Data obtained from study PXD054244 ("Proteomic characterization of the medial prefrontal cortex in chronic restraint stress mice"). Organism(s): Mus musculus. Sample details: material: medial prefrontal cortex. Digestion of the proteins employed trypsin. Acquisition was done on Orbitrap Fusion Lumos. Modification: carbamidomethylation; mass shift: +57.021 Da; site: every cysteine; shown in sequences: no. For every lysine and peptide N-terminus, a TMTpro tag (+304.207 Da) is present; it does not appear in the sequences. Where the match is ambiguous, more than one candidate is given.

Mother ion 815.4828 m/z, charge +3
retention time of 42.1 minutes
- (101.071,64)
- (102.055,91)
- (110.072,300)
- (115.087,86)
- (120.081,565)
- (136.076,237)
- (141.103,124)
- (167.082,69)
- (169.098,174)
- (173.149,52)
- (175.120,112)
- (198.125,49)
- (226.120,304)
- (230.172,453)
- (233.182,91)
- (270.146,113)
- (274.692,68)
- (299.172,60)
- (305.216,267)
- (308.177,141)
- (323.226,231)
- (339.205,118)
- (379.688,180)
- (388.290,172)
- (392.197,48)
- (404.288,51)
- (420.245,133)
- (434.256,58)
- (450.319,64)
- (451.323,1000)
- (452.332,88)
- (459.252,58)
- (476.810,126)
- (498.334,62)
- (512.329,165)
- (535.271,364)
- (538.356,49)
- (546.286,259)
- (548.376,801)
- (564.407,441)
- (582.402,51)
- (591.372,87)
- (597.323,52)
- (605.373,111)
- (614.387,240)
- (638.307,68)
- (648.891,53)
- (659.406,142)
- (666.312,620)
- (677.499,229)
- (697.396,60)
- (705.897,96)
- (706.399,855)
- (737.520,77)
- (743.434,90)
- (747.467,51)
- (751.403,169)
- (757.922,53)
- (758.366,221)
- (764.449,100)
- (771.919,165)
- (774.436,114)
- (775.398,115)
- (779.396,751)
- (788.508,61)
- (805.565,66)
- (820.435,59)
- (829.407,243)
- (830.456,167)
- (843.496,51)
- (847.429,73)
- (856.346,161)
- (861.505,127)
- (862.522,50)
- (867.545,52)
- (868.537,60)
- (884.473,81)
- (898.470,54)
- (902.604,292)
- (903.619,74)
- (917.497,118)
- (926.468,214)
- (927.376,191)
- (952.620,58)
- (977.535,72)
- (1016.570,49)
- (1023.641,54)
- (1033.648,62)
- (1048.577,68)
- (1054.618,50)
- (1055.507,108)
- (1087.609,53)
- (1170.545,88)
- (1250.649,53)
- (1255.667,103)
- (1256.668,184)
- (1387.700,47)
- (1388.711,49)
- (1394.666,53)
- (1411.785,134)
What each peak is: 451.32: y1, 564.41: y2, 677.50: y3, 805.57: y4, 902.60: y5, 1033.65: y6, 737.52: b1, 952.62: b3, 476.81: b3(2+), 1023.64: b4, 512.33: b4(2+), 605.37: b5(2+), 648.89: b6(2+), 1411.79: b7, 706.40: b7(2+), 771.92: b8(2+), 820.44: b9(2+), 884.47: b10(2+), 697.40: b7-18(2+), 339.21: internal PQI, 101.07: immonium Q, 305.22: tag ion
Assignment: KSQAWSDMPQIIK (99%)
Calculated monoisotopic mass: 2443.4079 Da; Precursor error: +7.6 ppm; Intensity explained: 28%; Bonds covered: 11 of 12; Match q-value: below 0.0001; Protein match: Capping protein inhibiting regulator of actin like (Cracdl, E9Q3M9); Residues: 1163-1175; Protein's organism: Mus musculus; Residues the ladder does not order: S2-Q3